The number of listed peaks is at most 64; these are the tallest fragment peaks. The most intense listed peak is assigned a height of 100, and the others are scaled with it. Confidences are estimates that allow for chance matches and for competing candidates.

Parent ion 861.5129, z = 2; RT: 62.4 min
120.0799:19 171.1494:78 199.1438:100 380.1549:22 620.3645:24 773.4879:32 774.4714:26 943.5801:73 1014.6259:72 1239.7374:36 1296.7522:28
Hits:
1. VVLNGPGAAGIASLELIK (fairly confident)
Chemical formula: C78H136N20O23
Calculated mass: 1721.0087 Da
Bond coverage: 6 of 17
Measured neutral mass: 1721.011 Da
Order not fixed by the main ion series: L3-N4, P6-A8, G10-I11, A12-K18
Marked peaks:
- b_2, 199.1438
- a_2, 171.1494
- y_9, 943.5801
- y_10, 1014.6259
- y_13, 1239.7374
- y_7, 773.4879
- y_14, 1296.7522
- y_13²⁺, 620.3645

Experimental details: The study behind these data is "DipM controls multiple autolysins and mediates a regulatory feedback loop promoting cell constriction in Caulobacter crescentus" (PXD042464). Biological source: Caulobacter vibrioides. Sample conditions: strain: NA1000 derivative; material: cells; extract: anti-FLAG co-immunoprecipitation after formaldehyde crosslinking. The protein sample was treated with trypsin for digestion. Precursors were fragmented using HCD; instrument: Q Exactive Plus.